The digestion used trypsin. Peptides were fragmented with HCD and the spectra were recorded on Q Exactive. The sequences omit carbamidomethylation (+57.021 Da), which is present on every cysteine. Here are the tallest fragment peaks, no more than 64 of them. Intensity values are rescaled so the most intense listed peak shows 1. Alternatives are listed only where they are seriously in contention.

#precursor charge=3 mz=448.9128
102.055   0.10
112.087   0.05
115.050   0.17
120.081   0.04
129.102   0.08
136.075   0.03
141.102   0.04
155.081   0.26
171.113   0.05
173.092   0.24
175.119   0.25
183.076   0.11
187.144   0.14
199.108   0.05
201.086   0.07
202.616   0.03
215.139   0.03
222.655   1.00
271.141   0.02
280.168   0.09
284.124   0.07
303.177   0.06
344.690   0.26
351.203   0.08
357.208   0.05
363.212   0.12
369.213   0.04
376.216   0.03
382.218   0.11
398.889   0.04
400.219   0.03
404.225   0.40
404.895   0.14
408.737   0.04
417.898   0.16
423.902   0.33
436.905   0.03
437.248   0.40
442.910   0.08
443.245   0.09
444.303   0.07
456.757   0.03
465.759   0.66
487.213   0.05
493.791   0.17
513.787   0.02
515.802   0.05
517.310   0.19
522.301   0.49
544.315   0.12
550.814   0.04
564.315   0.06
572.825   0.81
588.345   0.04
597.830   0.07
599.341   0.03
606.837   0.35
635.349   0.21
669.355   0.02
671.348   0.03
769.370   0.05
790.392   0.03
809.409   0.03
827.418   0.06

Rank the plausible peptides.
{"EATLK(+114.04)EDLRR": 0.99}

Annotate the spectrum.
ion	m/z
a1	102.055
immonium R-NH3	112.087
a2	173.092
y1	175.119
b2-H2O	183.076
int TL-CO	187.144
b2	201.086
int TL	215.139
y3^2	222.655
y4^2	280.168
b3-H2O	284.124
y5^2	344.690
y8^3	382.218
precursor-H2O^3	442.910
precursor-H2O^3+i	443.245
y3	444.303
y6-H2O^2	456.757
y6^2	465.759
int K(+114.04)ED	487.213
y7-NH3^2	513.787
y7^2	522.301
y8-NH3^2	564.315
y8^2	572.825
y9-H2O^2	599.341
y5-NH3	671.348
b6-NH3	769.370